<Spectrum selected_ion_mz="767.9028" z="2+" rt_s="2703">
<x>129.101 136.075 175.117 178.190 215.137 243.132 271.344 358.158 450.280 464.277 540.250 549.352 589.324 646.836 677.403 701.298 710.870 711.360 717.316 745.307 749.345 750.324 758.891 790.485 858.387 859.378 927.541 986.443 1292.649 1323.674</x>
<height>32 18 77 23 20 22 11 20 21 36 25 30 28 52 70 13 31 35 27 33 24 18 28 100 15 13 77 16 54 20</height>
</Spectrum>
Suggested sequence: LEDSYHLQVFKR [high, 99%]
Mods: none | Molecular formula: C70H107N19O20 | Calculated monoisotopic mass: 1533.7940 Da | Precursor error: -1.9 ppm | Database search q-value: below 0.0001 | Observed mass: 1533.791 Da
Annotated peaks:
* 790.485 = y6
* 927.541 = y7
* 175.117 = y1
* 677.403 = y5
* 1292.649 = y10
* 646.836 = y10^2+
* 464.277 = y7^2+
* 711.360 = y11^2+
* 745.307 = b6
* 549.352 = y4
* 589.324 = y9^2+
* 758.891 = p-H2O^2+
* 717.316 = a6
* 243.132 = b2
* 450.280 = y3
* 215.137 = a2
* 358.158 = b3
* 136.075 = immonium Y
* 986.443 = b8
* 858.387 = b7

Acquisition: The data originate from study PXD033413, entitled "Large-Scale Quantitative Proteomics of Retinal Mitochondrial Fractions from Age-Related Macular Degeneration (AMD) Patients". The specimen is from Homo sapiens. Sample conditions: material: retinal pigment epithelium, organelle-enriched fraction; clinical group: no AMD (Minnesota Grading System stage 1). Peptides were produced with trypsin as the protease. The measurements were made on Orbitrap Fusion Lumos.